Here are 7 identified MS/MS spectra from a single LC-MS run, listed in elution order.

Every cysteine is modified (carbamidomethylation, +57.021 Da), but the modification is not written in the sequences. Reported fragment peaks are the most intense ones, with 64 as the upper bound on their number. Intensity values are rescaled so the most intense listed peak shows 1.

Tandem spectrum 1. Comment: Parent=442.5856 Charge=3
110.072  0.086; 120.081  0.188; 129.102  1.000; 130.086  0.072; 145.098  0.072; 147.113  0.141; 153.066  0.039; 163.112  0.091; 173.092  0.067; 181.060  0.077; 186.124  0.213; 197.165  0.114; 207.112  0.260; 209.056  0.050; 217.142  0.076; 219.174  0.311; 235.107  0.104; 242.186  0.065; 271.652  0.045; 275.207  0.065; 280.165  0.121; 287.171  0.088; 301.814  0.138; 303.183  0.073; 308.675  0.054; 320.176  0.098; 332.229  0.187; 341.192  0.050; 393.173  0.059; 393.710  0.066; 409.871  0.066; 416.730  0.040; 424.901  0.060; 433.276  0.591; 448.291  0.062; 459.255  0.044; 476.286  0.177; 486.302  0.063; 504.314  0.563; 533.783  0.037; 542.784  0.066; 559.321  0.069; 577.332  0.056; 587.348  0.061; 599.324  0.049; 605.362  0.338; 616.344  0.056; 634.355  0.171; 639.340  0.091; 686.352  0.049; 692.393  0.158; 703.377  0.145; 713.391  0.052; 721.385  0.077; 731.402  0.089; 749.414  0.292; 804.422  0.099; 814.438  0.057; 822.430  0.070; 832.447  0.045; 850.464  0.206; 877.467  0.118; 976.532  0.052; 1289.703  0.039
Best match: KISFTGSTATGKK
Conf.: very high
Theoretical neutral mass: 1324.7351 Da
Mass error: -0.1 ppm
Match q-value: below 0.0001
Fragment ions: {"y1-H2O": 129.102, "y4": 433.276, "y5": 504.314, "y6": 605.362, "y8": 749.414, "SF-CO internal": 207.112, "GK internal": 186.124, "y9": 850.464, "imm(F)": 120.081, "y3": 332.229, "b4": 476.286, "b6": 634.355, "y7": 692.393, "b7-H2O": 703.377, "y1": 147.113, "b5-H2O^2": 280.165, "SF internal": 235.107, "b8-H2O": 804.422, "y8-H2O": 731.402, "TGK internal": 287.171, "b7": 721.385, "y4^2": 217.142, "y6^2": 303.183, "TA-CO internal": 145.098, "y1-NH3": 130.086, "b8": 822.430, "b5-H2O": 559.321, "TA internal": 173.092, "y11^2": 542.784, "b2": 242.186, "y2": 275.207, "y5-H2O": 486.302, "a4": 448.291, "y6-H2O": 587.348, "SFTG internal": 393.173, "b6-H2O": 616.344, "b5": 577.332, "b6-H2O^2": 308.675, "y12^2": 599.324, "y9-H2O": 832.447, "b4-NH3": 459.255, "y9-H2O^2": 416.730, "y11-H2O^2": 533.783}

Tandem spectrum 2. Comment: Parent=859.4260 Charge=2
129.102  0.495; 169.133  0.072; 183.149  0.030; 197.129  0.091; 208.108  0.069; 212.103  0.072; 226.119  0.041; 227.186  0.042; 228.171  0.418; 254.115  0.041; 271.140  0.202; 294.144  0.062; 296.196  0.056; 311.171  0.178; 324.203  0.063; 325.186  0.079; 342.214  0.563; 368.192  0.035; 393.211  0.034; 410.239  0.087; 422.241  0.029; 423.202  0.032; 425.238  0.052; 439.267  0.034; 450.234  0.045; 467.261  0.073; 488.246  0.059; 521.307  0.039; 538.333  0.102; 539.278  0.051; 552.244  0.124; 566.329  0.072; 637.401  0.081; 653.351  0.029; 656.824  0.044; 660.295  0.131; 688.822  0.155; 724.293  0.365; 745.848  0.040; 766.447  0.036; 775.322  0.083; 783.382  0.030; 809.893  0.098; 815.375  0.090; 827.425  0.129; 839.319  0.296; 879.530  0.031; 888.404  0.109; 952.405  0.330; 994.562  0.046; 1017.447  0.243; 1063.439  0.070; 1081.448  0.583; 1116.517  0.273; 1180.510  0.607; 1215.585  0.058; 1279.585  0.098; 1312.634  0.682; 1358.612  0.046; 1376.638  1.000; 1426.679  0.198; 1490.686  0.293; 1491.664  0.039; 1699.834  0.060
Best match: VKNPVVELDGDEM[Oxidation]TR
Conf.: very high
Theoretical neutral mass: 1716.8353 Da
Mass error: +1.3 ppm
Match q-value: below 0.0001
Fragment ions: {"y12": 1376.638, "y12-CH4SO": 1312.634, "y10": 1180.510, "y9": 1081.448, "b3": 342.214, "b2": 228.171, "y6": 724.293, "y8": 952.405, "y7": 839.319, "y13": 1490.686, "y10-CH4SO": 1116.517, "y9-CH4SO": 1017.447, "y13-CH4SO": 1426.679, "NPV internal": 311.171, "y12^2": 688.822, "y6-CH4SO": 660.295, "parent-CH4SO^2": 827.425, "y4": 552.244, "y8-CH4SO": 888.404, "b5": 538.333, "y11": 1279.585, "y14^2": 809.893, "PV internal": 197.129, "NPVV internal": 410.239, "y7-CH4SO": 775.322, "b6": 637.401, "b3-NH3": 325.186, "NP internal": 212.103, "PV-CO internal": 169.133, "y9-H2O": 1063.439, "b3-H2O": 324.203, "y4-CH4SO": 488.246, "y11-CH4SO": 1215.585, "PVV internal": 296.196, "PVVE internal": 425.238, "b9": 994.562, "y12-CH4SO^2": 656.824, "y13^2": 745.848, "b5-NH3": 521.307, "b7": 766.447, "b4": 439.267, "y3": 423.202, "b8": 879.530, "PVVELD internal": 653.351, "b4-NH3": 422.241}

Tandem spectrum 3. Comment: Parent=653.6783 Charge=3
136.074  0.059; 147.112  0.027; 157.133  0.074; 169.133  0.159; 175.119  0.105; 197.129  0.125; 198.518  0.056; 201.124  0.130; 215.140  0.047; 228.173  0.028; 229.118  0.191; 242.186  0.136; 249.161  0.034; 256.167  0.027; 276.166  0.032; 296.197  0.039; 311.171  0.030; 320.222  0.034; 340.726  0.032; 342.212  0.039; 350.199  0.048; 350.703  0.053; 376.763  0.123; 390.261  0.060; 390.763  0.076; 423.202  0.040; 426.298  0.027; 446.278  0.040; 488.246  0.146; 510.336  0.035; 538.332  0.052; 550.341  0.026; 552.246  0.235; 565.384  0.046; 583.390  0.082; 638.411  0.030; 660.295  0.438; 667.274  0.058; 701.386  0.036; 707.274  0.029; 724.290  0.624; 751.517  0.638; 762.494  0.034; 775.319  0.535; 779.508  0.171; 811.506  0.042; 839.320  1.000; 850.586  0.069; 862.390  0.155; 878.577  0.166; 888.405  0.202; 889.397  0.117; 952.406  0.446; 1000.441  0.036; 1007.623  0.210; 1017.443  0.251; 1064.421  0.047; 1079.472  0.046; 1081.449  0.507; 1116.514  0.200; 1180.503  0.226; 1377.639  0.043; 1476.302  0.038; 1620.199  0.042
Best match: IKVKNPVVELDGDEM[Oxidation]TR
Conf.: very high
Theoretical neutral mass: 1958.0143 Da
Mass error: -0.6 ppm
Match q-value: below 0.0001
Fragment ions: {"y7": 839.320, "a7": 751.517, "y6": 724.290, "y7-CH4SO": 775.319, "y9": 1081.449, "y8": 952.406, "y6-CH4SO": 660.295, "y9-CH4SO": 1017.443, "y4": 552.246, "y10": 1180.503, "b9": 1007.623, "y8-CH4SO": 888.405, "y10-CH4SO": 1116.514, "VE internal": 229.118, "b7": 779.508, "b8": 878.577, "PV-CO internal": 169.133, "y4-CH4SO": 488.246, "b2": 242.186, "VE-CO internal": 201.124, "PV internal": 197.129, "y1": 175.119, "b5": 583.390, "a8": 850.586, "b7^2": 390.261, "y5": 667.274, "y9-NH3": 1064.421, "b5-H2O": 565.384, "y3": 423.202, "PVV internal": 296.197, "VKN internal": 342.212, "b7-NH3": 762.494, "y2": 276.166, "b6^2": 340.726, "NPV internal": 311.171, "y6-NH3": 707.274, "KV internal": 228.173}

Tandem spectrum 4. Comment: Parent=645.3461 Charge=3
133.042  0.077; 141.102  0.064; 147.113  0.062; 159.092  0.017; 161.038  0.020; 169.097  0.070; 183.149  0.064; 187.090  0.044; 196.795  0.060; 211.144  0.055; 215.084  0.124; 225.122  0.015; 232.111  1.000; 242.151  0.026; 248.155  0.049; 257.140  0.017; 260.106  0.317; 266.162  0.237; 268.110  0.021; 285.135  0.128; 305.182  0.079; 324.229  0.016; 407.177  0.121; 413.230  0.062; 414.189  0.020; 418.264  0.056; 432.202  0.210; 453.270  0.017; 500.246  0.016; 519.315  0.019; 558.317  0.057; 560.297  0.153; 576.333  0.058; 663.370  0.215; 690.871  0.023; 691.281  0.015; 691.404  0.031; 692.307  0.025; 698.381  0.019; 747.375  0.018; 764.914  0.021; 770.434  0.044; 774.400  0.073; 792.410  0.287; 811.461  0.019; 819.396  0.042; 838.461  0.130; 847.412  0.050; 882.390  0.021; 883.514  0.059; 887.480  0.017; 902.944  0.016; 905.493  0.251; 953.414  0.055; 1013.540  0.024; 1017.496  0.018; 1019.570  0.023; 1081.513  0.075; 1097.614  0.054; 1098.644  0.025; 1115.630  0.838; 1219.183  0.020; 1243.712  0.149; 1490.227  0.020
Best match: CVFFHKPLLESGTLGTK
Conf.: very high
Theoretical neutral mass: 1933.0132 Da
Mass error: +1.7 ppm
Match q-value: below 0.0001
Fragment ions: {"a2": 232.111, "y11": 1115.630, "b2": 260.106, "y8": 792.410, "y9": 905.493, "HK internal": 266.162, "y7": 663.370, "FFH internal": 432.202, "FFHK internal": 560.297, "y12": 1243.712, "FH internal": 285.135, "b3": 407.177, "y3": 305.182, "a1": 133.042, "y8-H2O": 774.400, "PL-CO internal": 183.149, "FHK internal": 413.230, "y1": 147.113, "y6": 576.333, "y11^2": 558.317, "y4": 418.264, "PL internal": 211.144, "y11-H2O": 1097.614, "b6": 819.396, "y5": 519.315, "y9-H2O": 887.480, "FH-CO internal": 257.140, "PLLE internal": 453.270, "PLL internal": 324.229}

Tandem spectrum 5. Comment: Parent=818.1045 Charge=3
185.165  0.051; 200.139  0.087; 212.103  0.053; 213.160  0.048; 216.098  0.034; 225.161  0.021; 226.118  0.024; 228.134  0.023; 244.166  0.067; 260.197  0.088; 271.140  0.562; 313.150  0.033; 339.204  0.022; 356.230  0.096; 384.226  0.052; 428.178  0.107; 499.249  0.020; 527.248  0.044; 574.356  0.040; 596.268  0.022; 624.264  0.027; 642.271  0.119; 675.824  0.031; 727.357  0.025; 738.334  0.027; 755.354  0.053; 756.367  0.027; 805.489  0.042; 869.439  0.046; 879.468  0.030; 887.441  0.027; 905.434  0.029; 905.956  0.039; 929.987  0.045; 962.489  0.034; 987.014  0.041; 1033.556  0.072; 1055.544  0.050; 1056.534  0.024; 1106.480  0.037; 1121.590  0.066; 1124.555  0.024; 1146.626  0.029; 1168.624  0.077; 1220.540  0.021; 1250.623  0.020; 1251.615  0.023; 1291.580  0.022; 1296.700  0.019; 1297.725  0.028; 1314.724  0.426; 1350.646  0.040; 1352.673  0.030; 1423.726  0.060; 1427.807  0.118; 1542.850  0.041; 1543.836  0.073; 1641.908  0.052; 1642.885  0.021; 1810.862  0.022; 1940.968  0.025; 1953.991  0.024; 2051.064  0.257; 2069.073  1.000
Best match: GVNLPNTDVDLPALSEKDKADLK
Conf.: high
Theoretical neutral mass: 2451.2857 Da
Mass error: +2.4 ppm
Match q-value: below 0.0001
Fragment ions: {"y19": 2069.073, "b3": 271.140, "y12": 1314.724, "y19-H2O": 2051.064, "PNTDVD internal": 642.271, "y13": 1427.807, "PNTD internal": 428.178, "a4": 356.230, "y2": 260.197, "KA internal": 200.139, "y9": 1033.556, "PN internal": 212.103, "b4": 384.226, "y15": 1641.908, "PNTDV internal": 527.248, "y14": 1542.850, "y5": 574.356, "NT internal": 216.098, "PNT internal": 313.150, "y10": 1146.626, "NL internal": 228.134}

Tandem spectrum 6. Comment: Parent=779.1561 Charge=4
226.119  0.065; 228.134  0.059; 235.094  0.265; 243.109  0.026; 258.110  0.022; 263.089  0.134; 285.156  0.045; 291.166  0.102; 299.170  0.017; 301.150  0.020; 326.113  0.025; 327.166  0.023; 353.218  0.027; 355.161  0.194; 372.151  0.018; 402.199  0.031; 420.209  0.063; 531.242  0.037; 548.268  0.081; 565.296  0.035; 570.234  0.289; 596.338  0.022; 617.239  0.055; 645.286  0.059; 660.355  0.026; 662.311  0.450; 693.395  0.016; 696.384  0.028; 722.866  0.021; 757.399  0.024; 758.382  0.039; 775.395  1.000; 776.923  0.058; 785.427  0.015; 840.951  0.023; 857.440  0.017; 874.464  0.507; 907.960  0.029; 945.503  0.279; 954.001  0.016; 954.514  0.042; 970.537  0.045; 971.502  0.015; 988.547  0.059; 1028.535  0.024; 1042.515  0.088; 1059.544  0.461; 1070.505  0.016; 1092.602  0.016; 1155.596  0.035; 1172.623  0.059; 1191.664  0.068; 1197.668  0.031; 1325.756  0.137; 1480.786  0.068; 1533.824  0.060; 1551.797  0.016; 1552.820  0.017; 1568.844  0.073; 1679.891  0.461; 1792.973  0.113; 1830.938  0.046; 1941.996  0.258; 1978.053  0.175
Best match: MMPGAEPLKKGDVVSTTAQINAVINQESGK
Conf.: high
Theoretical neutral mass: 3112.5897 Da
Mass error: +1.8 ppm
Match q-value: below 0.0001
Fragment ions: {"y7": 775.395, "y8": 874.464, "y10": 1059.544, "y6": 662.311, "y9": 945.503, "a2": 235.094, "b19": 1941.996, "PGAE internal": 355.161, "b2": 263.089, "y3": 291.166, "y10-NH3": 1042.515, "y5": 548.268, "y23-H2O^2": 1191.664, "PGA internal": 226.119, "y4": 420.209, "IN internal": 228.134, "y11": 1172.623, "y6-NH3": 645.286, "b6": 617.239, "NAV internal": 285.156, "y5-NH3": 531.242, "PGAEPL internal": 565.296, "y11-NH3": 1155.596, "y4-H2O": 402.199, "NQ internal": 243.109, "QE internal": 258.110, "KGD internal": 301.150, "NQE internal": 372.151, "y8-NH3": 857.440, "INA internal": 299.170, "b19^2": 971.502}

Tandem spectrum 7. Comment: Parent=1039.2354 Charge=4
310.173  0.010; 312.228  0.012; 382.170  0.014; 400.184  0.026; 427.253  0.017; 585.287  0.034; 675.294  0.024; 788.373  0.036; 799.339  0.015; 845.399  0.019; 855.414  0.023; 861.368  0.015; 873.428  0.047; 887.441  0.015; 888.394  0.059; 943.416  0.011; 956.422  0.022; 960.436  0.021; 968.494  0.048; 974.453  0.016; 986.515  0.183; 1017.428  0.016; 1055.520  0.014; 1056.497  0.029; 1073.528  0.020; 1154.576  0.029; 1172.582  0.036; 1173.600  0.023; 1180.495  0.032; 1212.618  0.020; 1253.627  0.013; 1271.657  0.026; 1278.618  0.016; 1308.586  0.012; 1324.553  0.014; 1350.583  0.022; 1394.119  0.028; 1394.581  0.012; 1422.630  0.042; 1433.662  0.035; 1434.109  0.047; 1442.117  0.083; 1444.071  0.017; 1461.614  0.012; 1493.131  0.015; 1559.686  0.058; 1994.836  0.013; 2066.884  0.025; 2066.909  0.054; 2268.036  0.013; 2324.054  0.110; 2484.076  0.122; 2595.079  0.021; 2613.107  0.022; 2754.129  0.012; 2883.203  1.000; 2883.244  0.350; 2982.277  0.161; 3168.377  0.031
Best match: VVLDTGSSNLWVPSSQCGSIACYLHNKYESSESSTYK
Conf.: high
Theoretical neutral mass: 4152.9045 Da
Mass error: +1.9 ppm
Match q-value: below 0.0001
Fragment ions: {"y25": 2883.244, "b10": 986.515, "y26": 2982.277, "y21": 2484.076, "y20": 2324.054, "y25^2": 1442.117, "y8": 888.394, "y13": 1559.686, "y17": 2066.909, "b10-H2O": 968.494, "b9": 873.428, "y12": 1422.630, "b11": 1172.582, "y5": 585.287, "y10": 1180.495, "y27": 3168.377, "b11-H2O": 1154.576, "b12": 1271.657, "PSSQ internal": 400.184, "b9-H2O": 855.414, "y22-NH3": 2595.079, "b4": 427.253, "y9": 1017.428, "b3": 312.228, "y11": 1308.586, "y2": 310.173}

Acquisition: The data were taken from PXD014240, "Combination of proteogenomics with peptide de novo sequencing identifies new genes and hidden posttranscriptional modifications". Organism(s): Sordaria macrospora. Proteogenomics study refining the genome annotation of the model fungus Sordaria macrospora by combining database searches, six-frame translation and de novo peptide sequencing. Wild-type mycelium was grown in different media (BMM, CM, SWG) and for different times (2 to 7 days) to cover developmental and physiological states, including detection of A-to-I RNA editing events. The sample: strain: R19027 (wild type); genotype: wild type; genome: PRJNA391581; material: mycelium; time: 7 days; medium: BMM liquid medium; method: trypsin digestion, pH 8. The protease here was trypsin.